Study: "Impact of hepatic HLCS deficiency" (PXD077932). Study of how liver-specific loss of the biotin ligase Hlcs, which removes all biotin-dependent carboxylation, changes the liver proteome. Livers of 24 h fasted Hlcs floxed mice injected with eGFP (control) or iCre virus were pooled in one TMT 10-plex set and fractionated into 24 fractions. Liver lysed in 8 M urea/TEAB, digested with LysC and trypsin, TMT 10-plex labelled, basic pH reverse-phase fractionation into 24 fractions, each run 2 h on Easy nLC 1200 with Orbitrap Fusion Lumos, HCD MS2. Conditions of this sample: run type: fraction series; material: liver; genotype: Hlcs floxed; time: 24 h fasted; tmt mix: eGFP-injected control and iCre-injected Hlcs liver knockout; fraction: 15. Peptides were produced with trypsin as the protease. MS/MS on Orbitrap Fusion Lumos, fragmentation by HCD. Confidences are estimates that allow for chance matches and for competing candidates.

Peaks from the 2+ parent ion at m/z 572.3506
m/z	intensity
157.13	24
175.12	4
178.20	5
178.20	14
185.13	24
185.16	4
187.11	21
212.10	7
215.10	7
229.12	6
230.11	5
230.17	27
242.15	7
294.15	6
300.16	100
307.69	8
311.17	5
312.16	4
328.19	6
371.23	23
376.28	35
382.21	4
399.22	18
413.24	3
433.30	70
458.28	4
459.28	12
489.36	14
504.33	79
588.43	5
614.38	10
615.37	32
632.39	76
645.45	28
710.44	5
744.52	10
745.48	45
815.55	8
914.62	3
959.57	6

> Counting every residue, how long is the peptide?
9 amino acid residues.

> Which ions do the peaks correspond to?
300.16 [b3]; 504.33 [y3]; 632.39 [y4]; 433.30 [y2]; 745.48 [y5]; 376.28 [y1]; 615.37 [y4-NH3]; 230.17 [intact tag]; 185.13 [b2]; 157.13 [a2]; 371.23 [a4]; 187.11 [internal-DV-CO]; 399.22 [b4]; 614.38 [y4-H2O]; 215.10 [internal-DV]; 242.15 [internal-IQ]; 229.12 [internal-LD]; 959.57 [y7]; 328.19 [internal-LDV]

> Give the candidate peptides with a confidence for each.
ALDVIQAGK(tmt)
Chance of being right: 99%

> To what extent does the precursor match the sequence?
Against the calculated m/z of 572.3504, the error is +0.4 ppm.

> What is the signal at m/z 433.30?
The peak at m/z 433.30 is y2: the last 2 residues (GK), charge 1+.

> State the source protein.
DnaJ homolog subfamily C member 8 (Dnajc8, Q6NZB0), residues 119 to 127.